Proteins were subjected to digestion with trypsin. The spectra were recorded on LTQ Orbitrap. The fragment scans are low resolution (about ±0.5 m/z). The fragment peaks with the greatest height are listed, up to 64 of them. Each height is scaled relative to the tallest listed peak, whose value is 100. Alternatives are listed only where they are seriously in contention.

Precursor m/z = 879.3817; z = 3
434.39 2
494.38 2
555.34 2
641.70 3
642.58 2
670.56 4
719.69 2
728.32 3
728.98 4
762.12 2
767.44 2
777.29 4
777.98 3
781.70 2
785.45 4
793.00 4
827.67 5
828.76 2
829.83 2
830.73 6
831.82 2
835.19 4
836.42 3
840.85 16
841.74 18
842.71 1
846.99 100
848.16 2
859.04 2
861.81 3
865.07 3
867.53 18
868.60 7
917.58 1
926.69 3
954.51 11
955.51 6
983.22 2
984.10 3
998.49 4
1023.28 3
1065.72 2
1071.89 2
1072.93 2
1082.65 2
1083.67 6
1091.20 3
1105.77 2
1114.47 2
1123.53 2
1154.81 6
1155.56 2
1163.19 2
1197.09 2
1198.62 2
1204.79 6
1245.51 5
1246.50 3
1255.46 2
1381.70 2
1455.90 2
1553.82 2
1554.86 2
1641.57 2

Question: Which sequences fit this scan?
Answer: DIVKVDDGNES[Phospho]EGDESPEFSLFK [99%]

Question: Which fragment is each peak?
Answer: y4 494.38, b6 670.56, b14-H3PO4++ 728.32, b14++ 777.29, b7 785.45, b15-H3PO4++ 793.00, y14++ 840.85, prec-H3PO4+++ 846.99, y7 867.53, y7 isotope 868.60, y16++ 926.69, y8 954.51, y8 isotope 955.51, y17++ 984.10, b18++ 998.49, b19-H3PO4++ 1023.28, y9 1083.67, y19++ 1091.20, y10 1198.62, y21++ 1204.79, b22++ 1245.51

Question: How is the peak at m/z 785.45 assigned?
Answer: Ion b7 is the peak at m/z 785.45: the first 7 residues (DIVKVDD), charge 1+.

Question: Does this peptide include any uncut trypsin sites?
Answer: After K4; 1 in total.

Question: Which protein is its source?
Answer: Phosphatidylinositol 4-kinase beta 1 (PI4KB1, Q9FMJ0), residues 439 to 461 (not unique: other genes encoding it, 4).